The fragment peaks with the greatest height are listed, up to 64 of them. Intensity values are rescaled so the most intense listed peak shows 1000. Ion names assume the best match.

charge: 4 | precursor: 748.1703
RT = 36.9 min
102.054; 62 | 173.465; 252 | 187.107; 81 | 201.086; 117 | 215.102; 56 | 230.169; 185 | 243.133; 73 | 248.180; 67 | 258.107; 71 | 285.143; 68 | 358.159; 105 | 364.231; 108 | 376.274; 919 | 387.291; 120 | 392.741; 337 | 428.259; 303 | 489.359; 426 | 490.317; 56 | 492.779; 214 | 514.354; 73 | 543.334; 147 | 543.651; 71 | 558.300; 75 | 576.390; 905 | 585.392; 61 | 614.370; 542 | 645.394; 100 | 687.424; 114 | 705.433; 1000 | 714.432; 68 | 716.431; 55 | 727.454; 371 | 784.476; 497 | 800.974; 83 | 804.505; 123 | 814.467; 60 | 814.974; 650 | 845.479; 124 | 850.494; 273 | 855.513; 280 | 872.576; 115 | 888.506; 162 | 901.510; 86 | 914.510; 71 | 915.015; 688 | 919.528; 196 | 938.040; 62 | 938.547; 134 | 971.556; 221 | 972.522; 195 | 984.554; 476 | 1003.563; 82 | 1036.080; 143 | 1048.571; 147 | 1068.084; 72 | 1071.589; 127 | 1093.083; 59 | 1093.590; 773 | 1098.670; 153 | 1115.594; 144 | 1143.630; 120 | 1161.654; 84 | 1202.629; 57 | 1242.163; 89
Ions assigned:
ion	m/z
y4	705.433
y1	376.274
y3	576.390
b16^2	1093.590
b13^2	915.015
b4	614.370
b6	784.476
b8	984.554
y2	489.359
b5	727.454
b7	855.513
b14^2	971.556
y6	919.528
whole tag	230.169
y11^2	888.506
y7	1048.571
b3	543.334
b9	1115.594
b15^2	1036.080
y12^2 M+1	938.547
y5	804.505
AE internal	201.086
y4-18	687.424
LED internal	358.159
b19-18^2	1242.163
y6-18	901.510
y8	1161.654
y13^2	1003.563
DV-28 internal	187.107
LE internal	243.133
y14^2	1068.084
AE(cam) internal	258.107
VK(tmt)AE(cam) internal	714.432
y12^2	938.040
imm E	102.054
DV internal	215.102
First choice: (tmt)-ELAALGAEMVK(tmt)AE(cam)LEDVESLK(tmt)
Probability correct: 40%
Precursor neutral mass: 2988.652 Da

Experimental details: Sample organism: Thermochaetoides thermophila. The sample: strain: CGMCC 3.17990; material: mycelium; medium: CCM medium; time: 3 days growth; temperature: 30, 50 and 55 °C mixed in one TMT set; fraction: 16. Enzyme used for proteolysis: trypsin. Mass spectrometer Q Exactive Plus, fragmentation HCD.